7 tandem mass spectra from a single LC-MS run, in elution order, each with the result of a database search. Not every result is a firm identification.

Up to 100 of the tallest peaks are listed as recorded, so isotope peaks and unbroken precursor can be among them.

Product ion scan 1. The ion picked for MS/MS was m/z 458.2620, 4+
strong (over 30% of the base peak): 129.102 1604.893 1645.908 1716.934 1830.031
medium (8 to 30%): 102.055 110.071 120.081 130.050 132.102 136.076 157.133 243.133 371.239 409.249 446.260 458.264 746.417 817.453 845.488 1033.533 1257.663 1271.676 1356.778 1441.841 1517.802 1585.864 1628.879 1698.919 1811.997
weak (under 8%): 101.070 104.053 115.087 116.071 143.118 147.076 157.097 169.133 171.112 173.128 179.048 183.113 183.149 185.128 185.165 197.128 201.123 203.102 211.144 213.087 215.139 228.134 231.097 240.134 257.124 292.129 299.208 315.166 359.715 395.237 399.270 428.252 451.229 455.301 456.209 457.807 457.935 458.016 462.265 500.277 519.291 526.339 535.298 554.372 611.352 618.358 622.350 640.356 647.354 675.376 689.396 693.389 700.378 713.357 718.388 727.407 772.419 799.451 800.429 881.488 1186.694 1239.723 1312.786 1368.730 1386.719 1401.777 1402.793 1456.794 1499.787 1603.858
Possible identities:
1) LAKDSEKLKEEIGKEL (99%)
Modifications: none | Precursor mass error: +2.3 ppm | Bonds covered: 9 of 15
Fragment ions: p 1830.031, y(15) 1716.934, y(14) 1645.908, y(13) 1517.802, immonium E 102.055, y(1) 132.102, y(14)-NH3 1628.879, b(15) 1698.919, a(2) 157.133, y(2)-H2O 243.133, y(4) 446.260, b(11) 1271.676, p++++ 458.264, b(4) 428.252, y(12) 1402.793, y(10) 1186.694, y(13)-H2O 1499.787, b(2) 185.128, b(7) 772.419, y(12)-NH3++ 693.389, AKD internal 315.166, b(12)+++ 462.265, IGK internal 299.208

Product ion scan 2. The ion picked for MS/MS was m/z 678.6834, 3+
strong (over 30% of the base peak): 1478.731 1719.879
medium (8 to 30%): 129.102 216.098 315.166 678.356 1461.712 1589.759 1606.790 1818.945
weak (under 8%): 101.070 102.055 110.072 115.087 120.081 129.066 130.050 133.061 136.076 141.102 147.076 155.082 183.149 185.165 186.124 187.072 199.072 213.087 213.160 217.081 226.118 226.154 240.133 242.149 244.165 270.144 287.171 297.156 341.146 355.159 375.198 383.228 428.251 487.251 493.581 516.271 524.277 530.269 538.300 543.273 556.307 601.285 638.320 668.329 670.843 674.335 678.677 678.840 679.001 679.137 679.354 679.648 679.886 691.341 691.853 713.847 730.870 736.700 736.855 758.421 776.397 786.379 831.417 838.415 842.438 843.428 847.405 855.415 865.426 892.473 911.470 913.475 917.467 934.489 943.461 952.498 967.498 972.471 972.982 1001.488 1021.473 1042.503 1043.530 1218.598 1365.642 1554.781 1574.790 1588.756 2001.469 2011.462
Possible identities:
1) TNVLQPPANRPQERGDEL (90%)
Modifications: none | Precursor mass error: -0.3 ppm | Bonds covered: 5 of 17
Fragment ions: y(13) 1478.731, y(15) 1719.879, y(14) 1606.790, b(2) 216.098, y(16) 1818.945, b(3) 315.166, y(14)-NH3 1589.759, y(13)-NH3 1461.712, y(12)++ 691.341, immonium E 102.055, immonium Q 101.070, b(4) 428.251, QP internal 226.118, y(13)-H2O++ 730.870, b(2)-NH3 199.072, LQ internal 242.149, VL-CO internal 185.165, VL internal 213.160, b(5) 556.307, b(3)-H2O 297.156, a(3) 287.171, PQE internal 355.159, b(5)-H2O 538.300

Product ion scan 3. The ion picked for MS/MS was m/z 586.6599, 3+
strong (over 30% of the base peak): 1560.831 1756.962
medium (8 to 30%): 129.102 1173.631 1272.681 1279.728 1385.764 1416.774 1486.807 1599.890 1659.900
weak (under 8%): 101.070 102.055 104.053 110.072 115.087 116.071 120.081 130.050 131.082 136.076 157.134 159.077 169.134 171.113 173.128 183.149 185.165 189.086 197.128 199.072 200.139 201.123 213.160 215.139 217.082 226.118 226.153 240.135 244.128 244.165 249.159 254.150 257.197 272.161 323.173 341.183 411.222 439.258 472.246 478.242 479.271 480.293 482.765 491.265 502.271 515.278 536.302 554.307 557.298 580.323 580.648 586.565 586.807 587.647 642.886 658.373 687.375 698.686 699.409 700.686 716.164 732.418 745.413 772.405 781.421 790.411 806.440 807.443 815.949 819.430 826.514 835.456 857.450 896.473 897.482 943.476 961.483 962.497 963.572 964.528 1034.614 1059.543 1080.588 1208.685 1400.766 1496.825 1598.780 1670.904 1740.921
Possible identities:
1) SALSDLHAHKLRVDPV (90%)
Modifications: none | Precursor mass error: -0.3 ppm | Bonds covered: 9 of 15
Fragment ions: b(11) 1173.631, y(13) 1486.807, y(14) 1599.890, immonium H 110.072, a(2) 131.082, b(2) 159.077, y(2) 215.139, y(2)-H2O 197.128, a(3) 244.165, y(15) 1670.904, p-H2O+++ 580.648, y(11)++ 642.886, b(14)++ 772.405, y(9) 1034.614, y(8) 963.572, b(3)-H2O 254.150, b(4)-H2O 341.183, b(3) 272.161, y(7) 826.514, y(4)-H2O 411.222

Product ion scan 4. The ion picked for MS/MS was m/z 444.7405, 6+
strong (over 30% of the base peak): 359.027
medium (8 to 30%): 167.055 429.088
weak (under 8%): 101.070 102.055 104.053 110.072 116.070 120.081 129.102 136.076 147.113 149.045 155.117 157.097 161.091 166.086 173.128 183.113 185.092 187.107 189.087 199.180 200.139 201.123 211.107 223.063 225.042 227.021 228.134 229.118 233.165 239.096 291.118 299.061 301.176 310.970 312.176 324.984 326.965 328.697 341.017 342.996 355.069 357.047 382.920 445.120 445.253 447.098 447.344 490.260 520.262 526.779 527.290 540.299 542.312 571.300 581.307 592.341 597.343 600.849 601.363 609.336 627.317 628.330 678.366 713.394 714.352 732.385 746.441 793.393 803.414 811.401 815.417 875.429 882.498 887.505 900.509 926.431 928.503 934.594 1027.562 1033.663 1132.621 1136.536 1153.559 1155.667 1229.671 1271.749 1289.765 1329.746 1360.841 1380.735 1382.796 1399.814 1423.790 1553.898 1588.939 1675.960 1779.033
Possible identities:
1) KAPSGRMSIVKNLQNLDPSHRISD (90%)
Modifications: none | Precursor mass error: +0.8 ppm | Bonds covered: 14 of 23
Fragment ions: y(7) 811.401, y(8) 926.431, y(6) 714.352, b(9) 928.503, b(2) 200.139, b(10) 1027.562, y(10) 1153.559, b(8) 815.417, y(5) 627.317, b(11) 1155.667, immonium H 110.072, b(13) 1382.796, a(9) 900.509, b(2)-NH3 183.113, y(10)-NH3 1136.536, y(7)-H2O 793.393, immonium Q 101.070, y(4) 490.260, immonium M 104.053, y(9)++ 520.262, b(6) 597.343

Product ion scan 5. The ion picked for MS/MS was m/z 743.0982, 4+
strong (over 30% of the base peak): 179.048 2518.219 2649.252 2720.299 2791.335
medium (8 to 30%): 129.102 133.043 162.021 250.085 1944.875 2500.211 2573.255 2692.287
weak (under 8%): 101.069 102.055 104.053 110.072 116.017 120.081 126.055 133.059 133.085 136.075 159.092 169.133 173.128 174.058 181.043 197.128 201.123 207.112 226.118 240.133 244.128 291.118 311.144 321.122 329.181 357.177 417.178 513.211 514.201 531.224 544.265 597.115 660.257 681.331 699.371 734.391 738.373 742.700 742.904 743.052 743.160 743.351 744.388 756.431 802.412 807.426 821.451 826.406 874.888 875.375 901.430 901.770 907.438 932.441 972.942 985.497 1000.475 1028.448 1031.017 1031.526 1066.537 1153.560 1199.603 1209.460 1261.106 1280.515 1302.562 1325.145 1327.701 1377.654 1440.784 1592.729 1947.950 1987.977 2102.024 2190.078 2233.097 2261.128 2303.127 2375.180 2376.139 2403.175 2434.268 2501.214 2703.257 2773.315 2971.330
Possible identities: no peptide assigned

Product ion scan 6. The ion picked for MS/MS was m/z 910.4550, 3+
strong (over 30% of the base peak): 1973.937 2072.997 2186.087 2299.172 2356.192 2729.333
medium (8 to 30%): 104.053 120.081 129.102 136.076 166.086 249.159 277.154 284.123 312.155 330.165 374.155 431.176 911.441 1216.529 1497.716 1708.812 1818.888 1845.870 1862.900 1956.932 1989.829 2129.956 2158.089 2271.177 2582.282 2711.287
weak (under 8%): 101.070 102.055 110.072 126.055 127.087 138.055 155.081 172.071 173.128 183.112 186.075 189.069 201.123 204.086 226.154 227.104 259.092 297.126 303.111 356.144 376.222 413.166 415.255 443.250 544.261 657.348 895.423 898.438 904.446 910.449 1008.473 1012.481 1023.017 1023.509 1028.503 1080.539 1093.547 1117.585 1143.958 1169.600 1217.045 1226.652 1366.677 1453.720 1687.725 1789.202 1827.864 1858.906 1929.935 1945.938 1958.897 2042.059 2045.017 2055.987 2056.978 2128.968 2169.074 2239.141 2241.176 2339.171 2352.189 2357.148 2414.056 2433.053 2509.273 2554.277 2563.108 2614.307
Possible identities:
1) DQGEERPRLWVMPNHQVLLGPEE (99%)
Modifications: none | Precursor mass error: +1.5 ppm | Bonds covered: 11 of 22
Fragment ions: p 2729.333, b(17) 2072.997, b(18) 2186.087, b(19) 2299.172, b(16) 1973.937, b(20) 2356.192, b(15) 1845.870, y(3) 374.155, y(4) 431.176, immonium M 104.053, a(19) 2271.177, b(22) 2582.282, a(18) 2158.089, b(14) 1708.812, GPE internal 284.123, b(12) 1497.716, y(22) 2614.307, PE internal 227.104, a(17) 2045.017, y(5) 544.261, b(15)-H2O 1827.864, GP internal 155.081, immonium H 110.072, a(16) 1945.938, b(18)-NH3 2169.074, b(20)-NH3 2339.171, b(17)-NH3 isotope 2056.978, y(6) 657.348, p+++ 910.449, y(2)-H2O 259.092, b(20)-H2O++ 1169.600, b(17)-NH3 2055.987, b(18)++ 1093.547, a(22) 2554.277, immonium Q 101.070, y(4)-H2O 413.166, y(3)-H2O 356.144, b(11) 1366.677, GP-CO internal 127.087, p-H2O+++ 904.446, b(17)-NH3++ 1028.503, immonium E 102.055

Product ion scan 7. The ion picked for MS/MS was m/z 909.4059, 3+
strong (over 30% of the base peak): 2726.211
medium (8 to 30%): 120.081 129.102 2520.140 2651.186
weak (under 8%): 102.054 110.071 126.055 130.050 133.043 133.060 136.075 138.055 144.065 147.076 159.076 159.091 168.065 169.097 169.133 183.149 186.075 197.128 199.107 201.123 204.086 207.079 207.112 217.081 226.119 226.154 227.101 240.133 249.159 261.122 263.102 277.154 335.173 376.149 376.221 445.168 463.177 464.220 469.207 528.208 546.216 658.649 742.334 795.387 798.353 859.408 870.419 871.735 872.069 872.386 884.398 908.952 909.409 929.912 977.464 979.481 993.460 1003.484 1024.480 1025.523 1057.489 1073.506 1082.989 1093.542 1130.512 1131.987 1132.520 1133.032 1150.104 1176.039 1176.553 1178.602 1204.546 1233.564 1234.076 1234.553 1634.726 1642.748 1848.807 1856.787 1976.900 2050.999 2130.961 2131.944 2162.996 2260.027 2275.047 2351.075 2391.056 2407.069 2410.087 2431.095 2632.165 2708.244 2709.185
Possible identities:
1) (+42.01)-AFDSTWKVDRSENYDKFMEKMG (90%)
Modifications: acetylation on the N-terminus | Precursor mass error: -7.1 ppm | Bonds covered: 15 of 21
Fragment ions: p 2726.211, b(20) 2520.140, b(21) 2651.186, immonium F 120.081, b(15) 1856.787, immonium Y 136.075, p+++ 909.409, y(19) 2351.075, y(16) 1976.900, y(17) 2162.996, y(2) 207.079, y(15) 1848.807, b(17) 2131.944, y(3) 335.173, b(5)-H2O 546.216, y(18)++ 1132.520, b(3) 376.149, immonium W 159.091, b(17)-H2O++ 1057.489, b(2) 261.122, immonium E 102.054, y(9)-H2O 1130.512, y(13) 1634.726, y(7) 870.419, y(20)++ isotope 1234.076, y(19)++ 1176.039, y(6) 742.334, b(4)-H2O 445.168, y(20)++ 1233.564, y(4) 464.220, b(4) 463.177, b(8) 977.464

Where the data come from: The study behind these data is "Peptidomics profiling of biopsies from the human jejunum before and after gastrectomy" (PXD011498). The sample was prepared from Homo sapiens. The study asks whether the peptide hormone content of the human jejunum changes after total gastrectomy, which could explain the raised plasma GLP-1 and PYY seen after surgery. Jejunal biopsies taken at surgery were compared with endoscopic biopsies from the same site after surgery, using intact-peptide LC-MS/MS. Recorded for this sample: material: jejunum biopsy tissue; extract: peptides, guanidine HCl homogenate, acetonitrile precipitation, HLB solid phase extraction, reduced and alkylated. Was there a digestion step? No, the peptides were measured without protease treatment. These spectra were measured on Q Exactive.